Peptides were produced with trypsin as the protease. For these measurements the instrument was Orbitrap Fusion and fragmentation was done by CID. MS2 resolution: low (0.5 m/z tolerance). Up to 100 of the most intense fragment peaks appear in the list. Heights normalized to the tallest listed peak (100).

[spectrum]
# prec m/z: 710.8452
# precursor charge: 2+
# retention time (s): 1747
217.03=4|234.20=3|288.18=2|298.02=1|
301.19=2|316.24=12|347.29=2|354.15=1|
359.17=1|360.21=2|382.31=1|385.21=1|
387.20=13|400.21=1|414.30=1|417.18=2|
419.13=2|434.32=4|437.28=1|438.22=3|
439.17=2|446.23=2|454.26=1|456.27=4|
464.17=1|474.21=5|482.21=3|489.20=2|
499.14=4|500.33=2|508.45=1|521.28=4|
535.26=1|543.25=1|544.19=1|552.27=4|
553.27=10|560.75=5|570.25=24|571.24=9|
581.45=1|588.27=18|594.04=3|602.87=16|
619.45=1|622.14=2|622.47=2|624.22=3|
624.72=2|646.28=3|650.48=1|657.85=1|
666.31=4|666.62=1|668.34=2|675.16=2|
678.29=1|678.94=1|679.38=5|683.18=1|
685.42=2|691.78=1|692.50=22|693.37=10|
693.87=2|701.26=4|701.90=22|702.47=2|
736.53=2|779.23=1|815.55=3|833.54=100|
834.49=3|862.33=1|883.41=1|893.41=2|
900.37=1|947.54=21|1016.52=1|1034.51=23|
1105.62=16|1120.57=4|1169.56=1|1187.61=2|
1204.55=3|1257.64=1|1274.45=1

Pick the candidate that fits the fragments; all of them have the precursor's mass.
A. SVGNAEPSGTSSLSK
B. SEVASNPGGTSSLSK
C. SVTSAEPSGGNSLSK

B. b and y ions matched in the spectrum: 9 for A, 24 for B and 7 for C.

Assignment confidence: near certain, 99%
Fragment ions: 217.03: b2, 234.20: y2, 288.18: a3, 316.24: b3, 347.29: y3, 387.20: b4, 434.32: y4, 456.27: b5-H2O, 474.21: b5, 521.28: y5, 553.27: y12²⁺, 570.25: b6-H2O, 588.27: b6, 602.87: y13²⁺, 679.38: y7, 701.90: precursor-H2O²⁺, 736.53: y8, 815.55: y9-H2O, 833.54: y9, 834.49: y9 iso1, 947.54: y10, 1034.51: y11, 1105.62: y12, 1204.55: y13